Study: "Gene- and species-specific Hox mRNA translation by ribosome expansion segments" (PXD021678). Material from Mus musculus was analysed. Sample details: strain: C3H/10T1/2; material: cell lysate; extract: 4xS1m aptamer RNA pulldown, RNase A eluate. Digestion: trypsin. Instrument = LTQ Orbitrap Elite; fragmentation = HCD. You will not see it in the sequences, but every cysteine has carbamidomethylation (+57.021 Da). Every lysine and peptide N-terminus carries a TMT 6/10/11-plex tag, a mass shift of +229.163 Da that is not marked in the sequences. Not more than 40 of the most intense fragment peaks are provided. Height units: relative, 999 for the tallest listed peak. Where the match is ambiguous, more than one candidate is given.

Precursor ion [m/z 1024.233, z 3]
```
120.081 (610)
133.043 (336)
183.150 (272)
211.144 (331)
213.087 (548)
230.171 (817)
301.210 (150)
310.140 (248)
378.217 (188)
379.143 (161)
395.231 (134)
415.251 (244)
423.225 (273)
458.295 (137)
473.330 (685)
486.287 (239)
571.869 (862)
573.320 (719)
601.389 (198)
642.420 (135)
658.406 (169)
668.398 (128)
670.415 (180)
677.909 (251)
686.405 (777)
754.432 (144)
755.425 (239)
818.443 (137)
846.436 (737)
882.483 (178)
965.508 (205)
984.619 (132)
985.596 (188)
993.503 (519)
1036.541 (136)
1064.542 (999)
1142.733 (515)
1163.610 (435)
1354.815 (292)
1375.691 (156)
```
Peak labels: immonium F (120.081), immonium C(cam) (133.043), int. PL-CO (183.150), int. PL (211.144), int. PD (213.087), tag ion (230.171), b1 (301.210), int. PDP (310.140), int. CFA (379.143), b2 (415.251), int. PDPL (423.225), a3 (458.295), y2 (473.330), b3 (486.287), y6^2+ (571.869), b4 (573.320), y3 (601.389), a5 (658.406), b5-H2O (668.398), y8^2+ (677.909), b5 (686.405), int. PDPSK (754.432), a6 (818.443), b6 (846.436), a7 (965.508), b7 (993.503), a8 (1036.541), b8 (1064.542), y6 (1142.733), b9 (1163.610), y8 (1354.815), b11 (1375.691)
Top hit: ANASICFAVPDPLMPDPSKQPK (prob. 0.99)
Chemical formula: C129[13C]12H227N30[15N]3O38S2
Theoretical neutral mass: 3069.6600 Da
Intensity explained: 90%
Bonds covered: 14 of 21
From protein: Interferon-inducible double-stranded RNA-dependent protein kinase activator A (Prkra, Q9WTX2)
Protein positions: 101-122
Protein's organism: Mus musculus
Precursor neutral mass: 3069.677 Da
Stretches of unproven order: P10-D11, P12-M14, P15-D16, P17-K19, P21-K22